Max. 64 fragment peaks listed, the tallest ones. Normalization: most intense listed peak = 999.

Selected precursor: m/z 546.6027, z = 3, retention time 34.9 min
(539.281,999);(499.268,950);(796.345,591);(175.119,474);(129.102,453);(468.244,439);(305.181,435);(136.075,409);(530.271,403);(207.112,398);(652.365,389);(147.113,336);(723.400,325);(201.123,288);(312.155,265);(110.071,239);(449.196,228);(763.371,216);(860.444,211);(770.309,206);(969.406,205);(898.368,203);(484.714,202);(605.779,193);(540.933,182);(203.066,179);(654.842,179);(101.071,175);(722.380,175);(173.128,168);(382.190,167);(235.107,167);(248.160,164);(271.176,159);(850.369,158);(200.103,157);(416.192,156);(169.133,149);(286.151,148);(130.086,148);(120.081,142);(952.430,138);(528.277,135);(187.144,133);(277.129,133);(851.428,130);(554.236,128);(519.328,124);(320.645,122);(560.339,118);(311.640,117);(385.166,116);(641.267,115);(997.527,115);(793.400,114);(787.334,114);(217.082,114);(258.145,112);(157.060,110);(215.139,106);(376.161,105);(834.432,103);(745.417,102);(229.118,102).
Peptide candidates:
* QGTFHSEQAIAYGTK | 99%
Mods: none; Theoretical neutral mass: 1636.7845 Da; Precursor error: +1.1 ppm; Bond coverage: 8 of 14; Precursor neutral mass: 1636.786 Da; Order not shown by the fragments: Q1-E7
Matched peaks: [(101.071, "a1"), (110.071, "imm(H)"), (120.081, "imm(F)"), (129.102, "y1-H2O"), (130.086, "y1-NH3"), (136.075, "imm(Y)"), (147.113, "y1"), (200.103, "int. QA"), (207.112, "int. AY-CO"), (217.082, "int. SE"), (235.107, "int. AY"), (248.160, "y2"), (277.129, "b5-H2O++"), (305.181, "y3"), (320.645, "b6-H2O++"), (385.166, "b7-H2O++"), (416.192, "b4-H2O"), (449.196, "b8-H2O++"), (468.244, "y4"), (484.714, "b9-H2O++"), (539.281, "y5"), (554.236, "b5-NH3"), (641.267, "b6-NH3"), (652.365, "y6"), (723.400, "y7"), (770.309, "b7-NH3"), (787.334, "b7"), (834.432, "y8-NH3"), (898.368, "b8-NH3"), (969.406, "b9-NH3")]

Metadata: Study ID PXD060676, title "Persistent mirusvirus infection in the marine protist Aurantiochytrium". The sample: organism: Aurantiochytrium limacinum; strain: ATCC MYA-1381. Digestion was done with trypsin. Fragment spectra were generated by HCD and measured on Orbitrap Fusion Lumos.